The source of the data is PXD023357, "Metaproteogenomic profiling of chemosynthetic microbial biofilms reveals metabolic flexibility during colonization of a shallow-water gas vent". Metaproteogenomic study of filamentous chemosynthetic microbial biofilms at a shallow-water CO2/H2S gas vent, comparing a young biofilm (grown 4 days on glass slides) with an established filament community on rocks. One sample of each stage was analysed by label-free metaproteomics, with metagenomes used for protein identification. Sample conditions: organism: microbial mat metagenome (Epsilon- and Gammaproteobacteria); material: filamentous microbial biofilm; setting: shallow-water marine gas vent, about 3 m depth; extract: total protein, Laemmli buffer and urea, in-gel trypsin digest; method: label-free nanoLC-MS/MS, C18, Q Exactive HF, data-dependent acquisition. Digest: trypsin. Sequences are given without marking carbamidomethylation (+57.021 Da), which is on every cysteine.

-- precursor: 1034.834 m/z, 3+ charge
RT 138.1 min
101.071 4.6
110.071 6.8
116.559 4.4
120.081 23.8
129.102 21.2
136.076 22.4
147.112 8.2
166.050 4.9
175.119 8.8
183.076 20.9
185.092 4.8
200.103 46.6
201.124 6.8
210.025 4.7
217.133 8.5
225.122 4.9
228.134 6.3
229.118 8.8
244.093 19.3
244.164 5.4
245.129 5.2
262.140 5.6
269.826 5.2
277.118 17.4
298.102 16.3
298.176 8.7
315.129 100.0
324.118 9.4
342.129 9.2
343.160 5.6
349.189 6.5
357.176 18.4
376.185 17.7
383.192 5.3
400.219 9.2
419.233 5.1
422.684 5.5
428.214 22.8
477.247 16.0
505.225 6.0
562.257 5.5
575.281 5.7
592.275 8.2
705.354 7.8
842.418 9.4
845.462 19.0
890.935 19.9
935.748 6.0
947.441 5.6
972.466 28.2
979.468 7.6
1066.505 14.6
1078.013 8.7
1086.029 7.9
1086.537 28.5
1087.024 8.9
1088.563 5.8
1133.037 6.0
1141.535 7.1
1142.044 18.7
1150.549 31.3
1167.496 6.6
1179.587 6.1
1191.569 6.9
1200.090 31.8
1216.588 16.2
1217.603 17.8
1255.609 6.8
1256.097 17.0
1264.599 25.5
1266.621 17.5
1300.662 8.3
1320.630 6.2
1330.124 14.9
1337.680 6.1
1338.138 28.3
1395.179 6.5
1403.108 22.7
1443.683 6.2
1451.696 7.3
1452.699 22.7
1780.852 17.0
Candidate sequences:
#1 AQDLFEVENLYSLENASLSHHLDQAMK (prob. 99%)
Modified residues: none | Molecular formula: C135H208N36O46S | Observed mass: 3101.480 Da
Peak labels:
101.071	imm. Q
110.071	imm. H
120.081	imm. F
129.102	y1-H2O
136.076	imm. Y
147.112	y1
183.076	b2-NH3
200.103	b2
201.124	internal SL
228.134	internal NL
229.118	internal DL
244.093	internal QD
277.118	internal FE
298.102	b3-NH3
315.129	b3
343.160	internal VEN
349.189	y3
357.176	internal QDL
376.185	internal DLF
400.219	a4
428.214	b4
477.247	y4
505.225	internal DLFE
575.281	b5
592.275	y5
705.354	y6
842.418	y7
890.935	y16++
972.466	y17++
979.468	y8
1066.505	y9
1086.029	y19++
1142.044	y20-NH3++
1150.549	y20++
1179.587	y10
1191.569	y21-NH3++
1200.090	y21++
1255.609	y22-H2O++
1256.097	b22++
1264.599	y22++
1266.621	y11
1320.630	y12-NH3
1338.138	y23++
1443.683	y25-NH3++
1451.696	y13
1780.852	y16